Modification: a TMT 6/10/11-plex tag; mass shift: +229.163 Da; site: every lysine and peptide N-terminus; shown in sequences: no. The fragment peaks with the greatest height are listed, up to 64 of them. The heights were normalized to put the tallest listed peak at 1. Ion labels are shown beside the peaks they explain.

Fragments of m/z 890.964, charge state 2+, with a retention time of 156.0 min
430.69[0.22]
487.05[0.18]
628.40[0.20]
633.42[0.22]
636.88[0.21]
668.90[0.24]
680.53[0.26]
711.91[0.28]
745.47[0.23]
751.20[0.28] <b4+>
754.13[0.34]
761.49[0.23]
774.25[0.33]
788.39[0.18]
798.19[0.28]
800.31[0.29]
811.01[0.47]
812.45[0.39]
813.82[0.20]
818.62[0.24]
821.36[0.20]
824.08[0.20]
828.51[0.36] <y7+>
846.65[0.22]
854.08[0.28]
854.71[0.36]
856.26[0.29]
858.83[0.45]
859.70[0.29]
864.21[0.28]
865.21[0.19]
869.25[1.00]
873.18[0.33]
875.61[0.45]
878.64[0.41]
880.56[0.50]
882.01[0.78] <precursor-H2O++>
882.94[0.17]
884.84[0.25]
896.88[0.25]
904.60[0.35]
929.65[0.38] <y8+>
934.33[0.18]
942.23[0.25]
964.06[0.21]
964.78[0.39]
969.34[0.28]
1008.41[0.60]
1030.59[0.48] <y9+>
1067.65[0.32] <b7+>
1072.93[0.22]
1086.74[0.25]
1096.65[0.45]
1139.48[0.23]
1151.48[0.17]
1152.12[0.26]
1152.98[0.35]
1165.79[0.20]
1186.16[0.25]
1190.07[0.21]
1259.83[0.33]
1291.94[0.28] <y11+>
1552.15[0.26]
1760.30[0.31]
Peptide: MENFTTNLNQLAR (high)
Mods: only the fixed ones
Calculated mass: 1779.9141 Da
Intensity explained: 15%
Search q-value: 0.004
Measured neutral mass: 1779.913 Da

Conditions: The digest was prepared with trypsin. Fragmentation: CID; instrument: Orbitrap Fusion Lumos. Fragment masses are of low resolution, good to about 0.5 m/z.